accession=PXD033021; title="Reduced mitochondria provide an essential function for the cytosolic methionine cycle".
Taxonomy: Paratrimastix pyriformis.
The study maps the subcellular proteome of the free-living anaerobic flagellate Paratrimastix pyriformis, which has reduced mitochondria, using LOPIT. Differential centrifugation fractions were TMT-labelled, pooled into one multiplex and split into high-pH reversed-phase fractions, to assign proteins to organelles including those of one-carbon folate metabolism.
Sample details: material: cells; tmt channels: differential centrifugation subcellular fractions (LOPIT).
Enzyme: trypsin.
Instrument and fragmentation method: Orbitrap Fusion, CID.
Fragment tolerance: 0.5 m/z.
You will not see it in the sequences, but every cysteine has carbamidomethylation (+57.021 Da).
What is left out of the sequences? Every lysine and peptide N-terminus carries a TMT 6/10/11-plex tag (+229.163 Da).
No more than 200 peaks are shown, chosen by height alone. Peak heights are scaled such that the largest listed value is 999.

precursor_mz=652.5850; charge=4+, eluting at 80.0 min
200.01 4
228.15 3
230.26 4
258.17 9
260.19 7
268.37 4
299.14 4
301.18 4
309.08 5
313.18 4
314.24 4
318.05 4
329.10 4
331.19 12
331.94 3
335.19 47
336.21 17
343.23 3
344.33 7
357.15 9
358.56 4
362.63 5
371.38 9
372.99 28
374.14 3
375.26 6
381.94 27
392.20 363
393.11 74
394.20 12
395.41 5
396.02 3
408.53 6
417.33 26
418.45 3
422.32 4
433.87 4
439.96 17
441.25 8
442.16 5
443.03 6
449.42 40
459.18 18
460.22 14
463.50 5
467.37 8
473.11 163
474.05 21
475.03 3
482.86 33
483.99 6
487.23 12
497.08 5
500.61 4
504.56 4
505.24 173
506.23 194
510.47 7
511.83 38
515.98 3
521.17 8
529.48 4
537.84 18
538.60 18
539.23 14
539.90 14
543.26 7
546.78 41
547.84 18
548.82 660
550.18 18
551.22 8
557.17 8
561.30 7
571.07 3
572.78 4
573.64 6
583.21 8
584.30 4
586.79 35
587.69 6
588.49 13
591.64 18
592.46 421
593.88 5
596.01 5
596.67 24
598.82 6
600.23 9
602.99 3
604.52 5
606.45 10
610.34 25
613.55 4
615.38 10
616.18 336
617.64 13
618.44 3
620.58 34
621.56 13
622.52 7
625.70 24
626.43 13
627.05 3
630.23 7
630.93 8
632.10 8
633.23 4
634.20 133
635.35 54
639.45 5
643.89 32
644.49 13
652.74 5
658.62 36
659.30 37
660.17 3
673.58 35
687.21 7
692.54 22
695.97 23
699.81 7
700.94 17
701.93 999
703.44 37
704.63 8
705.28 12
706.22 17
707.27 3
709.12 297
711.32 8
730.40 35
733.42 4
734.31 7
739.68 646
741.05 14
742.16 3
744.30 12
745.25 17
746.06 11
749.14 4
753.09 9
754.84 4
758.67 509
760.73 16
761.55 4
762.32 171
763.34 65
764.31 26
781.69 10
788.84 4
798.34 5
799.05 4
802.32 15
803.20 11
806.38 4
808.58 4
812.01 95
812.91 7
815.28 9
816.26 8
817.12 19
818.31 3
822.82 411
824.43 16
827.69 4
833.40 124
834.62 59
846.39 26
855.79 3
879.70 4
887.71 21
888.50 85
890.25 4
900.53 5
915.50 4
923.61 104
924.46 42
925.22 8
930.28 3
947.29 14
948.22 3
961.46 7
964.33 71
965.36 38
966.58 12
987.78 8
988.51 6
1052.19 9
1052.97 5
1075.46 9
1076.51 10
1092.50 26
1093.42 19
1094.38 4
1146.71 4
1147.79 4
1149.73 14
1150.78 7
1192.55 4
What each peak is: 335.19 -> y2, 392.20 -> y3, 505.24 -> y4, 634.20 -> y5, 762.32 -> y6, 833.40 -> y7, 417.33 -> y7(2+), 964.33 -> y8, 482.86 -> y8(2+), 1092.50 -> y9, 546.78 -> y9(2+), 709.12 -> b8(2+), 506.23 -> b9(3+), 822.82 -> b10(2+), 548.82 -> b10(3+), 923.61 -> b12(2+), 616.18 -> b12(3+), 701.93 -> b14(3+), 739.68 -> b15(3+), 758.67 -> b9(2+) or b16(3+), 812.01 -> y14-H2O(2+) or b17(3+), 393.11 -> y3 13C, 635.35 -> y5 13C, 763.34 -> y6 13C, 965.36 -> y8 13C, 1093.42 -> y9 13C
Plausible peptides:
1) KHENTNYAVQMAQELGCR - 0.99
Mods: only the fixed ones
Chemical formula: C104[13C]8H181N31[15N]2O34S2
Calculated monoisotopic mass: 2606.3099 Da
Precursor mass error: +0.4 ppm
From protein: Actin binding protein (PAPYR_5280, A0ABQ8UHQ0)
Protein positions: 358-375
Precursor neutral mass: 2606.311 Da